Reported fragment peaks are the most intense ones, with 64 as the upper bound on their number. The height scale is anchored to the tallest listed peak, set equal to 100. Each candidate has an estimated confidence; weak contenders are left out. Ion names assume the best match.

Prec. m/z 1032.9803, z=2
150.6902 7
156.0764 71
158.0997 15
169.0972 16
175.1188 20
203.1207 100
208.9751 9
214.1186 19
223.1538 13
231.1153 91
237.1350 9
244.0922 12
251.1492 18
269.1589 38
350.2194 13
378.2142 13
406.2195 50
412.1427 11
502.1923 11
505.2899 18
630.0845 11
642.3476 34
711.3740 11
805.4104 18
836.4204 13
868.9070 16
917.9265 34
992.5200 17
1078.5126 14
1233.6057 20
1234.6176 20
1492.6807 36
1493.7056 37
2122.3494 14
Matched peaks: 156.0764 y1, 269.1589 y2, 406.2195 y3, 505.2899 y4, 642.3476 y5, 805.4104 y6, 1233.6057 y11, 1492.6807 y14, 917.9265 y17(2+), 231.1153 b2, 251.1492 y2-18, 203.1207 a2, 214.1186 internal VN, 237.1350 internal HV, 244.0922 internal NE, 350.2194 internal VHL, 1234.6176 y11 iso1
Putative peptide: MVVNEGSDGGQSVYHVHLH - 0.99
Mods: none
Calculated monoisotopic mass: 2063.9483 Da
Precursor mass error: -1.1 ppm
Matched intensity: 71%
Backbone bonds with an ion: 9 of 18
Protein: Adenosine 5'-monophosphoramidase HINT1 (HINT1, P49773)
Organism: Homo sapiens
Neutral mass: 2063.946 Da

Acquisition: Source species: Homo sapiens. Sample details: strain: HEK-293; material: cells; method: Q Exactive shotgun LC-MS/MS. Acquired with HCD fragmentation.